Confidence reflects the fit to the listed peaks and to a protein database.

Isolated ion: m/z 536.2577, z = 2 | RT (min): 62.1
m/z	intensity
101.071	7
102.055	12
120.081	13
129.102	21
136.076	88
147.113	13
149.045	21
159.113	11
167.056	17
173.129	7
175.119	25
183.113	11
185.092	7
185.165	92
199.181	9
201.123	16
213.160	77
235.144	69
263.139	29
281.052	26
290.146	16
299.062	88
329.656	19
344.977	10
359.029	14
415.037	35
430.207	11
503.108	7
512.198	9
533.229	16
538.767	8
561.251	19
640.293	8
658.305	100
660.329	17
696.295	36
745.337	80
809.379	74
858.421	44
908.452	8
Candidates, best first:
1) YVLYQDDR (prob. 99%)
Mods: none; Formula: C48H70N12O16; Calculated monoisotopic mass: 1070.5033 Da; Precursor mass error: -2.3 ppm; Matched intensity: 31%; Bonds covered: 6 of 7; Measured neutral mass: 1070.501 Da; Stretches of unproven order: Q5-D6
Assignments:
m/z 175.119: y(1)
m/z 290.146: y(2)
m/z 533.229: y(4)
m/z 696.295: y(5)
m/z 809.379: y(6)
m/z 908.452: y(7)
m/z 263.139: b(2)
m/z 235.144: a(2)
m/z 101.071: Imm-Q
m/z 136.076: Imm-Y

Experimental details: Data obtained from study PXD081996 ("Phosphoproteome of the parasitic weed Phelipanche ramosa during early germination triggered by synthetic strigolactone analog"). Sample conditions: organism: Phelipanche ramosa; material: seeds. Digestion protease: trypsin. Instrument: Orbitrap Exploris 240 (fragmentation by HCD).